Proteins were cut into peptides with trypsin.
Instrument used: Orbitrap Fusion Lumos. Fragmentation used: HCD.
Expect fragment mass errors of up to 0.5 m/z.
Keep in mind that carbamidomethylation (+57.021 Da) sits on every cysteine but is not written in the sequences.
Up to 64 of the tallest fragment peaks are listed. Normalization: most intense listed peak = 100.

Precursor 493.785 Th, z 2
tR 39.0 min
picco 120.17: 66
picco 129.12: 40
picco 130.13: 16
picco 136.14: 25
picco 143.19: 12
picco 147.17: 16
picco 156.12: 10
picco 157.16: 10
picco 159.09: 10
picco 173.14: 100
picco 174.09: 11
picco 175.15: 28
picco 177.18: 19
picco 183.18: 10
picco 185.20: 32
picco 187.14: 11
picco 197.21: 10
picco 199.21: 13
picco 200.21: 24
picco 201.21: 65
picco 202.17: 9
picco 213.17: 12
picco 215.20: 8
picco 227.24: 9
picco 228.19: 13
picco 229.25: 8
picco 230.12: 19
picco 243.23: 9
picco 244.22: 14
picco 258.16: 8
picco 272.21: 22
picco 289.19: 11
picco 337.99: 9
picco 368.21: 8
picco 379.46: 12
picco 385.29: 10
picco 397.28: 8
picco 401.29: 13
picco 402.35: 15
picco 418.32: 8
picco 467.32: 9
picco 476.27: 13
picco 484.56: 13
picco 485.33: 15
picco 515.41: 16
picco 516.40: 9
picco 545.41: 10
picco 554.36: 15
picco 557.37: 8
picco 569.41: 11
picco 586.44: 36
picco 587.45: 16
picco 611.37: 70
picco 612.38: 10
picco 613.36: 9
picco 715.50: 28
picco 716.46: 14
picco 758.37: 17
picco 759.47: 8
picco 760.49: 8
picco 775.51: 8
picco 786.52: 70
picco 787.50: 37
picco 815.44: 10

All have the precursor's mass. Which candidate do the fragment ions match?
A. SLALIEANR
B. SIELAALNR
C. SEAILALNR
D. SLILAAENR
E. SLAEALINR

E, sequence SLAEALINR. b and y ion matches: 7 for A, 6 for B, 6 for C, 6 for D and 11 for E.

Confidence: 99%
What each peak is: 175.15 is y1; 289.19 is y2; 402.35 is y3; 515.41 is y4; 586.44 is y5; 715.50 is y6; 786.52 is y7; 201.21 is b2; 272.21 is b3; 401.29 is b4; 569.41 is y5-NH3; 183.18 is b2-H2O; 173.14 is a2; 244.22 is a3; 587.45 is y5 M+1; 716.46 is y6 M+1; 787.50 is y7 M+1